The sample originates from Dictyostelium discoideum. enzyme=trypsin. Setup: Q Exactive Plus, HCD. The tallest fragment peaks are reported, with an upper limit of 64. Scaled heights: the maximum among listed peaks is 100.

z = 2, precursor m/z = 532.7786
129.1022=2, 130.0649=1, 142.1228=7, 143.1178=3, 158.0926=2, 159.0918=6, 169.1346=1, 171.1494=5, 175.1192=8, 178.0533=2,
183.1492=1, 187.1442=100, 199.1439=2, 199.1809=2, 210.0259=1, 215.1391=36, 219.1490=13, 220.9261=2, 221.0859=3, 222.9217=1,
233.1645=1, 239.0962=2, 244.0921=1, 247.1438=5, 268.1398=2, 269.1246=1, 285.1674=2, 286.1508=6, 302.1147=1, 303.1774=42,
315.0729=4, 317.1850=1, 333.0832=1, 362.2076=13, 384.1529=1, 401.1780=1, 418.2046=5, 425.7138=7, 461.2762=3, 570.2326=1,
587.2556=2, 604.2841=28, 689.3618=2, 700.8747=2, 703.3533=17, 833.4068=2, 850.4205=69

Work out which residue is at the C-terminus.
Residue: arginine (R).

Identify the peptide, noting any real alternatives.
TIFVWDQR
Confidence in the match: very high, 99%

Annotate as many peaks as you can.
175.1192,y1
303.1774,y2
418.2046,y3
604.2841,y4
703.3533,y5
850.4205,y6
425.7138,y6++
215.1391,b2
362.2076,b3
461.2762,b4
158.0926,y1-NH3
285.1674,y2-H2O
286.1508,y2-NH3
401.1780,y3-NH3
587.2556,y4-NH3
187.1442,a2
219.1490,internal FV-CO
244.0921,internal DQ
247.1438,internal FV
302.1147,internal WD
159.0918,W immonium